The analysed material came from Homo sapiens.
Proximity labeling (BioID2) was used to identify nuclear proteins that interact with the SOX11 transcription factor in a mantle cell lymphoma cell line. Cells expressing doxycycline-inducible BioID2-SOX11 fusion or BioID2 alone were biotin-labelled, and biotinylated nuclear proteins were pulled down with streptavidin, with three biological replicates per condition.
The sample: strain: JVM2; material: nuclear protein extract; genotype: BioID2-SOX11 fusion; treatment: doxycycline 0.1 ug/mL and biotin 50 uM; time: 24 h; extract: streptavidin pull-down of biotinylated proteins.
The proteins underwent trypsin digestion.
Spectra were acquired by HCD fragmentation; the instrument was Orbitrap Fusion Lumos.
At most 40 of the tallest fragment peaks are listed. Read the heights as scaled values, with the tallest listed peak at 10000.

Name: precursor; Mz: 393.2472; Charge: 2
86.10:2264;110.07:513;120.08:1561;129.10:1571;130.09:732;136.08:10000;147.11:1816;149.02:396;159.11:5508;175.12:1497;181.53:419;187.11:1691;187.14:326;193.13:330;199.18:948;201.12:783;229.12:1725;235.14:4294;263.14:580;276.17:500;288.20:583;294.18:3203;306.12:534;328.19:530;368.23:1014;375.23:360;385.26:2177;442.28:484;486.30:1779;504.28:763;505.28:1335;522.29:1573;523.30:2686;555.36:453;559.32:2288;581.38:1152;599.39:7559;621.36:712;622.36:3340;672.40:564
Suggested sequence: SVLTPLR
Posterior probability: 99%
Calculated mass: 784.4807 Da
Precursor mass error: -1.1 ppm
Bonds covered: 5 of 6
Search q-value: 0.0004
Source protein: Zinc finger CCCH domain-containing protein 11A (ZC3H11A, O75152)
Protein positions: 576-582
Order not shown by the fragments: S1-V2
Ion assignments:
86.10  immonium L/I
159.11  a2
175.12  y1
187.11  b2
235.14  y4-NH3++
288.20  y2
368.23  y3-NH3
385.26  y3
486.30  y4
581.38  y5-H2O
599.39  y5